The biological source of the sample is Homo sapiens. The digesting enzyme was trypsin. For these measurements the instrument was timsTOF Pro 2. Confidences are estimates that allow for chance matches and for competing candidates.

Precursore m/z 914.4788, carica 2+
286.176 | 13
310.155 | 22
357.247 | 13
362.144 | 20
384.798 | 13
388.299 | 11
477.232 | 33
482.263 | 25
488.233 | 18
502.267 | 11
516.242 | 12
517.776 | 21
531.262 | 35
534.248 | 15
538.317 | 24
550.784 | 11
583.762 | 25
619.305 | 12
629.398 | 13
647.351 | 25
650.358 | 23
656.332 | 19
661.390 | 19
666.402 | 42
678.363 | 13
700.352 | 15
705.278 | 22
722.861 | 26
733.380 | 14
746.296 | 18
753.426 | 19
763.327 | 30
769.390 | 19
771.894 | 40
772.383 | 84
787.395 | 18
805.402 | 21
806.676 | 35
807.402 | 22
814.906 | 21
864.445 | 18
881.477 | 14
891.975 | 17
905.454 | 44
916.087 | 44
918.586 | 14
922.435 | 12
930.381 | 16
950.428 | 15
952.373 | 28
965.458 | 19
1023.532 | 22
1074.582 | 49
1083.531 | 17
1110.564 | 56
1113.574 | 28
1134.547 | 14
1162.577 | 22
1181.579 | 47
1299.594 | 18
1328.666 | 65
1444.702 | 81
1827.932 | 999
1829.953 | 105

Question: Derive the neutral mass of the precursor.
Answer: 1826.943 Da, calculated as (m/z − 1.00728) × 2.

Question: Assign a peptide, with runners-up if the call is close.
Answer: TIAVDFASEDIYDKIK (99%)

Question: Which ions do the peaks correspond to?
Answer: {"286.176": "b3", "388.299": "y3", "482.263": "b5-H2O", "647.351": "b6", "656.332": "y11-NH3++", "771.894": "y13++", "787.395": "b8-H2O", "805.402": "b8", "807.402": "y14++", "905.454": "precursor-H2O++", "1023.532": "y8", "1110.564": "y9", "1162.577": "b11", "1328.666": "y11", "1827.932": "precursor"}

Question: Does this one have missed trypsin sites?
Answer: Yes: after K14 (1 in all).

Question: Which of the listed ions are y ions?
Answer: y3, y8, y9, y11, y13 and y14.

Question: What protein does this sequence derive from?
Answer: Very-long-chain 3-oxoacyl-CoA reductase (HSD17B12, Q53GQ0), residues 104 to 119.

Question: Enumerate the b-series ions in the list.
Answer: b3, b6, b8 and b11.